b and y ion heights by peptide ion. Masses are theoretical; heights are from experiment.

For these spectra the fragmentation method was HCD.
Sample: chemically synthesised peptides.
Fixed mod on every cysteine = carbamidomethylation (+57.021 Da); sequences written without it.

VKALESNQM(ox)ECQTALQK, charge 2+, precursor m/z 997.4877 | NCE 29
m/z=147.113 i=42 ion=y1; m/z=228.171 i=58 ion=b2; m/z=275.171 i=85 ion=y2; m/z=299.208 i=55 ion=b3
m/z=388.255 i=100 ion=y3; m/z=412.292 i=31 ion=b4; m/z=459.293 i=95 ion=y4; m/z=541.334 i=83 ion=b5
m/z=560.340 i=78 ion=y5; m/z=628.366 i=32 ion=b6; m/z=727.324 i=25 ion=y12^2+; m/z=768.345 i=24 ion=b13^2+
m/z=848.429 i=76 ion=y7; m/z=860.406 i=23 ion=b15^2+; m/z=870.468 i=31 ion=b8; m/z=883.906 i=29 ion=y15^2+
m/z=924.435 i=23 ion=b16^2+; m/z=947.953 i=75 ion=y16^2+; m/z=977.472 i=60 ion=y8; m/z=1017.503 i=23 ion=b9
m/z=1124.507 i=65 ion=y9; m/z=1252.566 i=23 ion=y10; m/z=1366.609 i=76 ion=y11; m/z=1434.635 i=32 ion=b12
m/z=1453.641 i=94 ion=y12; m/z=1582.684 i=96 ion=y13; m/z=1606.720 i=67 ion=b14; m/z=1695.768 i=38 ion=y14
m/z=1719.804 i=64 ion=b15; m/z=1766.805 i=60 ion=y15

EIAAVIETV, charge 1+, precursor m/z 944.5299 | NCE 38
m/z=118.086 i=8 ion=y1; m/z=219.134 i=11 ion=y2; m/z=243.134 i=71 ion=b2; m/z=314.171 i=100 ion=b3
m/z=385.208 i=79 ion=b4; m/z=484.277 i=16 ion=b5

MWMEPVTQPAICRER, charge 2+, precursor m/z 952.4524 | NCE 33
m/z=175.119 i=31 ion=y1; m/z=318.127 i=62 ion=b2; m/z=449.168 i=20 ion=b3; m/z=663.851 i=100 ion=y11^2+
m/z=728.372 i=11 ion=y12^2+; m/z=793.893 i=17 ion=y13^2+; m/z=901.467 i=12 ion=y7